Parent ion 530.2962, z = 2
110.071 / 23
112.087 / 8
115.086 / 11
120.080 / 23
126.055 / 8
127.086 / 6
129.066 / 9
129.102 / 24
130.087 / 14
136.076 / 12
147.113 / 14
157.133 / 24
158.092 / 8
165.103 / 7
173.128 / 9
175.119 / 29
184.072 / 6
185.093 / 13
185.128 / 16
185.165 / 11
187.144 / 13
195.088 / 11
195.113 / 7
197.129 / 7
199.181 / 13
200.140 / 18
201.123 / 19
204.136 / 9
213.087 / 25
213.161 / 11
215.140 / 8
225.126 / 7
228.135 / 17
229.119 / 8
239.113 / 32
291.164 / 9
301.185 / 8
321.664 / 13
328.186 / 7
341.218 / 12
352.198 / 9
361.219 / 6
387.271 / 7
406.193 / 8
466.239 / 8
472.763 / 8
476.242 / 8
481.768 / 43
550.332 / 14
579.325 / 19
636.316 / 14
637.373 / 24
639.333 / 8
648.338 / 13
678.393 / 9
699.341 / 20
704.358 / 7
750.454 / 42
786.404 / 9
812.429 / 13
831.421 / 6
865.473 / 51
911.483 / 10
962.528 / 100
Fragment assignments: 112.09 (R-NH3 immonium), 136.08 (Y immonium), 158.09 (y1-NH3), 175.12 (y1), 195.11 (b2), 387.27 (y3), 472.76 (y8-H2O++), 481.77 (y8++), 550.33 (y4), 637.37 (y5), 750.45 (y6), 786.40 (b7), 865.47 (y7), 962.53 (y8)
Proposed sequence: PPDLSYIVR, 99%
Mass error: +1.7 ppm
Observed mass: 1058.578 Da

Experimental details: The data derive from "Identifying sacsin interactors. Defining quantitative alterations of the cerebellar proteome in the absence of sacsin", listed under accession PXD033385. Organisms in this study: Homo sapiens and Mus musculus. The proteins had been digested by trypsin. Fragmentation mode: HCD.